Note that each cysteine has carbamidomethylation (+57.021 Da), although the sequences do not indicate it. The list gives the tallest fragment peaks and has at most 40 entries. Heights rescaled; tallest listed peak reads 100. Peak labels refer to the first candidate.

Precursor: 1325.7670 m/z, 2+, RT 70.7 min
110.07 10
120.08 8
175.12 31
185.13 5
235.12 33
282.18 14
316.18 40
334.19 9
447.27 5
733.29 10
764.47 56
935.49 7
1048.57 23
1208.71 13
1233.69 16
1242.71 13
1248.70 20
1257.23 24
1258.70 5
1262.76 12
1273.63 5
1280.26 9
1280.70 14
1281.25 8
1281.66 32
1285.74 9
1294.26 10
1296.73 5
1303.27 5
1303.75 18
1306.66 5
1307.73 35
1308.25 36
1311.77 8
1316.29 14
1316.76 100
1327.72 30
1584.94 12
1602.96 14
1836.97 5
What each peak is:
y(1) +R[Label:13C(6)15N(4)] 185.13
y(2) +P 282.18
y(14) 1602.96
y(21)^2 1208.71
y(22)^2 +P 1257.23
b(2) +HP 235.12
b(3) +V 334.19
b(4) +L 447.27
b(8) 935.49
b(9) +L 1048.57
b(11) +PI 1258.70
b(22)^2 1233.69
y(14)-H2O 1584.94
y(22)-NH3^2 1248.70
b(3)-H2O 316.18
parent-H2O^2 1316.76
immonium H 110.07
Hits: {"HPVLCQSLLPILVQHITGPVR[Label:13C(6)15N(4)]PR[Label:13C(6)15N(4)]": "good"}
Modifications: a heavy SILAC label on R21 and a heavy SILAC label on R23
Intensity explained: 48%
Source protein: Myb-binding protein 1A (MYBBP1A, Q9BQG0)
Residues: 1005-1027
Order taken from the database: C5-L8, P10-I11, L12-R21

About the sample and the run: Source species: Homo sapiens. Recorded for this sample: strain: HEK293T; material: nuclear extract pull-down; extract: mononucleosome pull-down, in-gel digest; bait: H2AK119ub1 mononucleosome and unmodified H2A mononucleosome mixed. Digestion was done with trypsin. Acquisition details: instrument Q Exactive, fragmentation HCD.